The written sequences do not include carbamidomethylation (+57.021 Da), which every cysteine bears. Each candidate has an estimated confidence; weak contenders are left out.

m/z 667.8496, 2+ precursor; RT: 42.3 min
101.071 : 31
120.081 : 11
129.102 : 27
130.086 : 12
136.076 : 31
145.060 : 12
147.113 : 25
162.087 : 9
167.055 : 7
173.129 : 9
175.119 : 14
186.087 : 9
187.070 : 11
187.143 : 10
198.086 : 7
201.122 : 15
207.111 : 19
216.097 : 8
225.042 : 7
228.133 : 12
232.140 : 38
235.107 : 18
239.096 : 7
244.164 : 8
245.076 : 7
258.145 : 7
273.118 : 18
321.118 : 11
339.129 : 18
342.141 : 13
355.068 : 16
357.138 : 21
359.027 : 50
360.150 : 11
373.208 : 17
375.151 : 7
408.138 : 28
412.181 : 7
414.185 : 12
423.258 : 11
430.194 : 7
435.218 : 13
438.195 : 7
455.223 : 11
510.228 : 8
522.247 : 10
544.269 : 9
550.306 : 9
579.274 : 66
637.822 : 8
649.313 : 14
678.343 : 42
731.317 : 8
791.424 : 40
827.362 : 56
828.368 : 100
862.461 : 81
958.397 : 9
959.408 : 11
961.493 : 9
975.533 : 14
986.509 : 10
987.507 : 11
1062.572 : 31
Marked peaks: y1 147.113 | y5 435.218 | y6 522.247 | y7 579.274 | y8 678.343 | y9 791.424 | y10 862.461 | y11 975.533 | y12 1062.572 | b2 145.060 | b3 273.118 | b4 360.150 | b6 544.269 | b11 987.507 | y1-H2O 129.102 | y1-NH3 130.086 | b4-H2O 342.141 | b5-H2O 455.223 | immonium Q 101.071
ID: SGQSLALVGSSGSGK
Assignment confidence: confident, 99%
PTMs: none
Matched intensity: 40%
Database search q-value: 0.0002
Measured neutral mass: 1333.685 Da
Order not shown by the fragments: S1-G2, G12-G14

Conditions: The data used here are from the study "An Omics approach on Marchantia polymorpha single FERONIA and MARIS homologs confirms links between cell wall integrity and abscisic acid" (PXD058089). Sample: Marchantia polymorpha. The peptides come from proteins digested with trypsin. Which instrument and fragmentation? Q Exactive Plus and HCD.